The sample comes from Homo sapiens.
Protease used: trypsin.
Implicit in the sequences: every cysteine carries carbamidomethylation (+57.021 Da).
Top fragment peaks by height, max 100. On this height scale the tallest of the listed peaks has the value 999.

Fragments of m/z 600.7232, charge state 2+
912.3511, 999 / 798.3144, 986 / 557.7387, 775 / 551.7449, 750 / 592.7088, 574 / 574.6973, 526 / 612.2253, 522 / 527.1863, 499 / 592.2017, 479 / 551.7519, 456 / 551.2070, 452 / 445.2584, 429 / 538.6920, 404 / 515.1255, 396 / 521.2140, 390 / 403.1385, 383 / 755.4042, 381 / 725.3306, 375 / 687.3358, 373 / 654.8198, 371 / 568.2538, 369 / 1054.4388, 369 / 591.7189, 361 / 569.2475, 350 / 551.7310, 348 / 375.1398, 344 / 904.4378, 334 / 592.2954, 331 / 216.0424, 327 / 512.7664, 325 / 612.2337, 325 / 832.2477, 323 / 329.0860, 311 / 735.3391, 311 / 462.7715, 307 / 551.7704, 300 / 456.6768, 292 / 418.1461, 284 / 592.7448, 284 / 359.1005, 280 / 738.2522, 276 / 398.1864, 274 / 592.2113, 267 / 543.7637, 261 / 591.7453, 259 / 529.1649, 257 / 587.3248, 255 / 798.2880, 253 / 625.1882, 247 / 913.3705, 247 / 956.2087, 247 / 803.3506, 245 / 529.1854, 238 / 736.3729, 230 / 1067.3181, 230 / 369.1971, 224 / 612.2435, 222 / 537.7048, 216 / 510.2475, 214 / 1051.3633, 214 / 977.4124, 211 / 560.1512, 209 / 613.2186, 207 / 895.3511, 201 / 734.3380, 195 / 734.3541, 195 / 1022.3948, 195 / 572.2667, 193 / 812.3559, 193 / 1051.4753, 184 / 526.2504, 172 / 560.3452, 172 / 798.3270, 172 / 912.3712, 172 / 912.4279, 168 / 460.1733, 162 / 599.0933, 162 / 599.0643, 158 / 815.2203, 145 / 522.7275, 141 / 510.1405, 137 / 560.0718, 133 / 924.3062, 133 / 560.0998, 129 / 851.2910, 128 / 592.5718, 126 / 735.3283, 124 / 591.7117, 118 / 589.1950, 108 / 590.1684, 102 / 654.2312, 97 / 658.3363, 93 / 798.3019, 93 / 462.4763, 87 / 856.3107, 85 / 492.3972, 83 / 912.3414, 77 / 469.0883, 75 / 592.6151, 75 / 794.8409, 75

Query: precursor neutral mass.
1199.432 Da, which is the difference m/z − 1.00728 multiplied by 2.

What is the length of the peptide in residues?
8 residues long.

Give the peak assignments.
y3 +HGR 369.1971 | y4 +Y(ph) 612.2253 | y5 +W 798.3144 | y6 +N 912.3511 | y6²⁺ 456.6768 | b3 +CQN 403.1385 | b5 +WY(ph) 832.2477 | b5-NH3 815.2203 | a3 375.1398 | parent-H3PO4²⁺ 551.7310 | parent-H2O²⁺ 591.7189 | parent-NH3²⁺ 592.2113 | immonium Y(ph) 216.0424

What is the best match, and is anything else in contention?
CQNWY(ph)HGR - near certain, 98%

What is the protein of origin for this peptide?
Nucleosome-remodeling factor subunit BPTF (BPTF, Q12830), residues 2888 to 2895.

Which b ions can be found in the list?
b3 and b5.